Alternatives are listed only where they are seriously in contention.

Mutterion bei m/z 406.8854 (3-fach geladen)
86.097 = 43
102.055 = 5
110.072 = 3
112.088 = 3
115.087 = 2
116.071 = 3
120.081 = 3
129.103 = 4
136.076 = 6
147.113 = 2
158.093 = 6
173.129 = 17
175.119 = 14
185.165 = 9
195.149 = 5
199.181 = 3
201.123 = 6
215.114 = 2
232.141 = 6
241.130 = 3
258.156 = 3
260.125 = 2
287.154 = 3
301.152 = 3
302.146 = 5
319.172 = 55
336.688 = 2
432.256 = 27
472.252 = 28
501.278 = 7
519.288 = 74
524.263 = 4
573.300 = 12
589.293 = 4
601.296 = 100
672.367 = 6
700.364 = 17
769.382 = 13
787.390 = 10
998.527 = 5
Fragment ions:
mz,ion
175.119,y1 +R
232.141,y2 +G
319.172,y3 +S
432.256,y4 +L
519.288,y5 +S
258.156,b2 +TR
472.252,b4 +VD
601.296,b5 +E
301.152,b5++
700.364,b6 +V
787.390,b7 +S
158.093,y1-NH3
215.114,y2-NH3
302.146,y3-NH3
501.278,y5-H2O
241.130,b2-NH3
769.382,b7-H2O
573.300,a5
672.367,a6
173.129,internal SL-CO
201.123,internal SL
86.097,Imm-L/I
102.055,Imm-E
112.088,Imm-R-NH3
Ranked matches:
1) TRVDEVSLSGR: 99%
Mods: none
Intensity explained: 88%
Backbone bonds with an ion: 8 of 10
Precursor neutral mass: 1217.634 Da
Stretches of unproven order: T1-R2, V3-D4

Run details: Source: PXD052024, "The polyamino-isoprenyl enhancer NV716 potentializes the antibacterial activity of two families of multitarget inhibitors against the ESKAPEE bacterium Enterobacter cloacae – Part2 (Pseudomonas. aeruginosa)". The sample was obtained from Pseudomonas aeruginosa BWHPSA046. Sample details: strain: PAO1; material: total cell lysate; extract: streptavidin enrichment of desthiobiotin-clicked proteins. The sample was digested using trypsin. The measurements were made on Q Exactive Plus. The software merged each recognised isotope cluster into one peak at charge 1.